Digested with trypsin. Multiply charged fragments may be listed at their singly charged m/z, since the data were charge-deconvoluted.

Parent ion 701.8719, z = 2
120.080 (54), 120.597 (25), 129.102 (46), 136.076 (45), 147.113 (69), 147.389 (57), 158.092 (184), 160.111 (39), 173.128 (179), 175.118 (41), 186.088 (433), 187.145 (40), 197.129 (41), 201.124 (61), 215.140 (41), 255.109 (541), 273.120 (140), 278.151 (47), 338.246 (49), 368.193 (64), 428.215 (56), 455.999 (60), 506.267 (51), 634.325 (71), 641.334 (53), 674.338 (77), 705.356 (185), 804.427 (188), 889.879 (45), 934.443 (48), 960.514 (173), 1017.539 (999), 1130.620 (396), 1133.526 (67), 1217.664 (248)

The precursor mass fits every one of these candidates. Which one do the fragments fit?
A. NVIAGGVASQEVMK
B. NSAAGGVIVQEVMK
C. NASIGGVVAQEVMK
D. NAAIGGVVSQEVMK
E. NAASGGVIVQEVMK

Choice C (NASIGGVVAQEVMK). Counting the matched b and y ions gives 4 for A, 6 for B, 12 for C, 6 for D and 6 for E.

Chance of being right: 99%
Annotation: y1-H2O 129.102; y1 147.113; a2 158.092; internal SI-CO 173.128; b2 186.088; internal SI 201.124; b3-H2O 255.109; b3 273.120; y2 278.151; b4-H2O 368.193; internal VAQE 428.215; y4 506.267; y5 634.325; y6 705.356; y7 804.427; y9 960.514; y10 1017.539; y11 1130.620; y12 1217.664